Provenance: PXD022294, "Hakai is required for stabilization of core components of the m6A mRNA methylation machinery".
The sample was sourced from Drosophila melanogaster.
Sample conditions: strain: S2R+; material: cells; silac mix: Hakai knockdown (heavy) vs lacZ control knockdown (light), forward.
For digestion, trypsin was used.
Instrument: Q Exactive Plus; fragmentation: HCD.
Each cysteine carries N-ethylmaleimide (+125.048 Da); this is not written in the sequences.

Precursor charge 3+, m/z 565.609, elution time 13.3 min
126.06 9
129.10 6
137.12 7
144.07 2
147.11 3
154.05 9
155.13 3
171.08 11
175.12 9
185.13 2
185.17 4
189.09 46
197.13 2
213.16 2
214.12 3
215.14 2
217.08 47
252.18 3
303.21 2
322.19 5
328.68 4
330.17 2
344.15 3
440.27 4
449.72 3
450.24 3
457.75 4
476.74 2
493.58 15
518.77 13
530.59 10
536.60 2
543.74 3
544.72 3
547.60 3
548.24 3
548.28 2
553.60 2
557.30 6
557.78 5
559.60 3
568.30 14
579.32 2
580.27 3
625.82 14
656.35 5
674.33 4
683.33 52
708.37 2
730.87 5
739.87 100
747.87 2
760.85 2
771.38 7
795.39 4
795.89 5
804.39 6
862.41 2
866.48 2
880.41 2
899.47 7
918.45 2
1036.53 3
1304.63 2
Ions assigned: y1 +R 175.12; y2 +K 303.21; y3 +H 440.27; y5 +SE 656.35; y5^2+ 328.68; y6 +D 771.38; y7 +K 899.47; y7^2+ 450.24; y8 +H 1036.53; y8^2+ 518.77; y9^2+ +V 568.30; y10^2+ +D 625.82; y11^2+ +D 683.33; y12^2+ +I 739.87; y12^3+ 493.58; y13^2+ +E 804.39; y13^3+ 536.60; b2 +SE 217.08; b3 +I 330.17; b13^2+ 760.85; y11-H2O^2+ 674.33; y12-H2O^2+ 730.87; y13-H2O^2+ 795.39; y13-NH3^2+ 795.89; a2 189.09; p-H2O^3+ 559.60; int IDD 344.15
Interpretation: SEIDDVHKDSEHKR (99%)
Mods: none
Matched intensity: 74%
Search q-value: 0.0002
Protein match: Phosphatidylinositol 3,4,5-trisphosphate 3-phosphatase and dual-specificity protein phosphatase PTEN (Pten, Q7KMQ6)
Organism: Drosophila melanogaster
Precursor neutral mass: 1693.805 Da